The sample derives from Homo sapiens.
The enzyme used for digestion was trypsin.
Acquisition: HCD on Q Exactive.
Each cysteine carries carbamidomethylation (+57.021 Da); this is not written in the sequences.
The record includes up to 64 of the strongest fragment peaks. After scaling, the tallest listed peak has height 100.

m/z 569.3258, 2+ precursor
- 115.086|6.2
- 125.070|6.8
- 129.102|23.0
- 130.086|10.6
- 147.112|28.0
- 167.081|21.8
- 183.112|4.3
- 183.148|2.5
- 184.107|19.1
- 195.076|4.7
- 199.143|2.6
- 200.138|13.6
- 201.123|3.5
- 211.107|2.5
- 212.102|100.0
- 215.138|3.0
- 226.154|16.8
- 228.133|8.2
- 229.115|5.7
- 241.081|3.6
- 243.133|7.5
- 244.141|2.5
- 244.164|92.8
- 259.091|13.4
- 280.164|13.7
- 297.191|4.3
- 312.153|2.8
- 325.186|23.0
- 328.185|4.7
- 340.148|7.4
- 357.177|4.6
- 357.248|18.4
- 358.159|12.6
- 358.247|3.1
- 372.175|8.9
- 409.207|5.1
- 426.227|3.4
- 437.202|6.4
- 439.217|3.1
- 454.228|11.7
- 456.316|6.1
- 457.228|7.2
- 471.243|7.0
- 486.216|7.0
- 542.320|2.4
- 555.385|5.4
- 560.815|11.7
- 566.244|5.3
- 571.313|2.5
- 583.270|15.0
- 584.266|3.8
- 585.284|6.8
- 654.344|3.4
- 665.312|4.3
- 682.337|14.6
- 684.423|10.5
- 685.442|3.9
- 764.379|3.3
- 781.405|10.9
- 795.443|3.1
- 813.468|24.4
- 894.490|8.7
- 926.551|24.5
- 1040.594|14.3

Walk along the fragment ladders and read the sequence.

The precursor appears at m/z 569.3258 with charge 2+; its neutral mass is 1136.637 Da.

Starting from water plus a proton (19.018), the y series reads from the C-terminus:
y1 147.112: +128.094 = K
y2 244.164: +97.052 = P
y3 357.248: +113.084 = L/I
y4 456.316: +99.068 = V
y5 555.385: +99.069 = V
y6 684.423: +129.038 = E
y7 813.468: +129.045 = E
y8 926.551: +113.083 = L/I
y9 1040.594: +114.043 = N
Interval from the last y ion to the full peptide (MH+): 97.05 = P

Beginning at a proton (1.007), read the b ions from the N-terminus:
b2 212.102: +211.095 = possibly N + P (order not shown)
b3 325.186: +113.084 = L/I
b4 454.228: +129.042 = E
b5 583.270: +129.042 = E
b6 682.337: +99.067 = V
b7 781.405: +99.068 = V
b8 894.490: +113.085 = L/I
Remaining mass between the last b ion and MH+ - H2O: 225.14 = possibly K + P (order not shown)

The matched sequence, PNIEEVVLPK, has a theoretical mass of 1136.644 Da. Caveat: nothing in these steps tells L from I.

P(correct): 99%
Peak labels:
212.10: b2
244.16: y2
147.11: y1
926.55: y8
813.47: y7
325.19: b3
129.10: y1-H2O
184.11: a2
357.25: y3
226.15: y2-H2O
583.27: b5
682.34: b6
1040.59: y9
200.14: int(NI-CO)
259.09: int(EE)
358.16: int(EEV)
454.23: b4
560.82: p-NH3 2+
781.41: b7
130.09: y1-NH3
684.42: y6
372.18: int(IEE)
894.49: b8
228.13: int(NI)
243.13: int(IE)
340.15: int(EEV-H2O)
457.23: int(EEVV)
471.24: int(IEEV)
486.22: int(NIEE)
437.20: b4-NH3
456.32: y4
229.12: int(EV)
555.39: y5
566.24: b5-NH3
195.08: b2-NH3
328.19: int(EVV)
357.18: int(NIE)
665.31: b6-NH3
297.19: a3
241.08: int(EE-H2O)
201.12: int(EV-CO)
654.34: a6
764.38: b7-NH3
215.14: int(IE-CO)
199.14: int(VV)
211.11: int(EV-H2O)